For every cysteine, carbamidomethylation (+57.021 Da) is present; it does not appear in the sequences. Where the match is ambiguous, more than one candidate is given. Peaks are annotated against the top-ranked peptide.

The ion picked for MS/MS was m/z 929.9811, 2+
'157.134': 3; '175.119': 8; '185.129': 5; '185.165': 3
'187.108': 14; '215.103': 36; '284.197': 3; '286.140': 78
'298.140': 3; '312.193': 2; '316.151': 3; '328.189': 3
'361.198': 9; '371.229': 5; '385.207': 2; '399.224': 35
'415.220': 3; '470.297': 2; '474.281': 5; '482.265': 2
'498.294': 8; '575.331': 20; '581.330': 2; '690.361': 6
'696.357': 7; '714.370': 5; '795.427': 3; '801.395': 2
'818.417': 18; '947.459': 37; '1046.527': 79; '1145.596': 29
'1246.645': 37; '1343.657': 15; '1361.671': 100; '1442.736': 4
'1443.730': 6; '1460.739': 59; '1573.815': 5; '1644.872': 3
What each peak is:
ion	m/z
y_11+	1361.671
y_8+	1046.527
b_3+	286.140
y_12+	1460.739
y_7+	947.459
y_10+	1246.645
b_2+	215.103
b_4+	399.224
y_9+	1145.596
y_4+	575.331
y_6+	818.417
y_11-H2O+	1343.657
a_2+	187.108
y_2+	361.198
y_1+	175.119
b_5+	498.294
b_7-H2O+	696.357
y_5+	690.361
y_12-H2O+ iso1	1443.730
y_13+	1573.815
b_7+	714.370
a_4+	371.229
y_3+	474.281
AL internal	185.129
y_12-H2O+	1442.736
VDT-H2O internal	298.140
b_8-H2O+	795.427
y_14+	1644.872
AL-CO internal	157.134
LVD internal	328.189
VDT internal	316.151
VAL internal	284.197
VDTV internal	415.220
y_6-NH3+	801.395
a_5+	470.297
Best hit: DVALVDTVVEQDTLWR, 0.99
Elemental formula: C82H131N21O28 | Theoretical neutral mass: 1857.9472 Da | Share of listed intensity explained: 98% | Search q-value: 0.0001 | Residues the ladder does not order: D1-V2

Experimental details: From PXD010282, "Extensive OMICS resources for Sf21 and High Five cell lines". Species listed for the study: Spodoptera frugiperda and Trichoplusia ni. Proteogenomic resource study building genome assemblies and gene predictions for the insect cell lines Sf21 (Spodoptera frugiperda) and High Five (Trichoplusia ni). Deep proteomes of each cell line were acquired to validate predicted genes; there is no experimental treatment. Peptides were produced with trypsin as the protease. Fragments with a clear isotope pattern were recalculated as singly charged ions.